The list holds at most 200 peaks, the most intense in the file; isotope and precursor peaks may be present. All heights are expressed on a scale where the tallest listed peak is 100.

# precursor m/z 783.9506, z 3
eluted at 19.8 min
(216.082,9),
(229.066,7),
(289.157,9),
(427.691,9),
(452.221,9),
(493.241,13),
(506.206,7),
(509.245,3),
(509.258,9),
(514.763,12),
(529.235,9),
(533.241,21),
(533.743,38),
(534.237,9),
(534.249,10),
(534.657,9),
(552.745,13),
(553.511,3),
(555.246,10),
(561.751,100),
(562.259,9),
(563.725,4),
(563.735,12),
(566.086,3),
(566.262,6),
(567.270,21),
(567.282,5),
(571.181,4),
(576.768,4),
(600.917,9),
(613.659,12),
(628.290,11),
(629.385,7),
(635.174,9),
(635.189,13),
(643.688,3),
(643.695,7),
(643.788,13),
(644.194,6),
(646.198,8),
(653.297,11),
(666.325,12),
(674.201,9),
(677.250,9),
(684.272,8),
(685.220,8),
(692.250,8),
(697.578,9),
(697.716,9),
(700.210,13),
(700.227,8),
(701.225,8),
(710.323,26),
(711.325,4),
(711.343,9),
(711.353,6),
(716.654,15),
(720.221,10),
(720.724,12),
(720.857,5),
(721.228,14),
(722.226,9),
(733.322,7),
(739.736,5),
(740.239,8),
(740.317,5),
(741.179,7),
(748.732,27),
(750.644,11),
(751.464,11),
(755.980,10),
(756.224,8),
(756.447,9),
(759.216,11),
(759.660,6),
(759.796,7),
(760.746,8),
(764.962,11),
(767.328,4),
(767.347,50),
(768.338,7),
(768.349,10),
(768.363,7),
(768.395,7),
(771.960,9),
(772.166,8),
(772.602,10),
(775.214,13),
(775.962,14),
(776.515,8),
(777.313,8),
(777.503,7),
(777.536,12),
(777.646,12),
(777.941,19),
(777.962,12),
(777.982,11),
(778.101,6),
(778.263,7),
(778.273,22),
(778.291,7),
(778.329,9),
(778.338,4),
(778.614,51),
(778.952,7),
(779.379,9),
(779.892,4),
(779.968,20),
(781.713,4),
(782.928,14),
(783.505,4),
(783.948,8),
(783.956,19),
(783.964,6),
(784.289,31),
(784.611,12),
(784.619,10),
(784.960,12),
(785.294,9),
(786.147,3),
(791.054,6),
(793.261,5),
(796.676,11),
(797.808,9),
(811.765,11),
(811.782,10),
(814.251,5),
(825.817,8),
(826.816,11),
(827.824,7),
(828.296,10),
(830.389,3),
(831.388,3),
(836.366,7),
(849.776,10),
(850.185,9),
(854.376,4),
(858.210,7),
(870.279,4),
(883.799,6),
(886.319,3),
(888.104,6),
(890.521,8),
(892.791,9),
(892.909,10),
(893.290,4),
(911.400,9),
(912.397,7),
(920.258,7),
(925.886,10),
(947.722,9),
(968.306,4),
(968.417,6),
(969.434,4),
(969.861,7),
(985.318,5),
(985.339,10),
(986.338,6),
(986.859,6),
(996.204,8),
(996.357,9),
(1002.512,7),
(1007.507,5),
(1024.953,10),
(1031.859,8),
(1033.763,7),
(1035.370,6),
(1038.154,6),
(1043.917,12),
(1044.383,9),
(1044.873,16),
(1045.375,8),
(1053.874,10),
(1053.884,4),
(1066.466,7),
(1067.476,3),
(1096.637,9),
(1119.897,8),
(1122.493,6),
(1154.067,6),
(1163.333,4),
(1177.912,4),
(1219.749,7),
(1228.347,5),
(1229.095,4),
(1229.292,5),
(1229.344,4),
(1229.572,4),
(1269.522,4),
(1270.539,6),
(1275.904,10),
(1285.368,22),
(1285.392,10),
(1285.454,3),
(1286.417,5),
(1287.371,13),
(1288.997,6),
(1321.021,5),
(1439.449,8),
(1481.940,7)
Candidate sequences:
1. NMGGPY[Phospho]GGGNY[Phospho]GPGGSGGSGGYGGR [90%]
Molecular formula: C90H130N30O39P2S; Error: -0.3 ppm; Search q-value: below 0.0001; Residues whose order the peaks leave open: N1-Y6, G9-N10, G23-R25
Peaks accounted for:
289.157,y3
452.221,y4
509.245,y5
566.262,y6
653.297,y7
710.323,y8
767.347,y9
854.376,y10
427.691,y10++
911.400,y11
968.417,y12
533.241,y13++
1122.493,y14
561.751,y14++
825.817,y19++
700.210,b6
814.251,b8
985.339,b10
1228.347,b11
1285.368,b12
1439.449,b14
836.366,y10-H2O
552.745,y14-H2O++
759.796,y17-H2O++
986.859,y21-H2O++
1044.383,y23-NH3++
229.066,b2-NH3
968.306,b10-NH3
777.941,p-H2O+++
778.263,p-NH3+++
783.948,p+++
711.325,y8 iso1
768.349,y9 iso1
912.397,y11 iso1
986.338,b10 iso1
1229.344,b11 iso1

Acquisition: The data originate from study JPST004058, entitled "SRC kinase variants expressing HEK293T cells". Sample species: Homo sapiens. Sample details: strain: HEK293T; material: cell lysate; extract: TiO2 phosphopeptide enrichment. Proteins were cut into peptides with trypsin.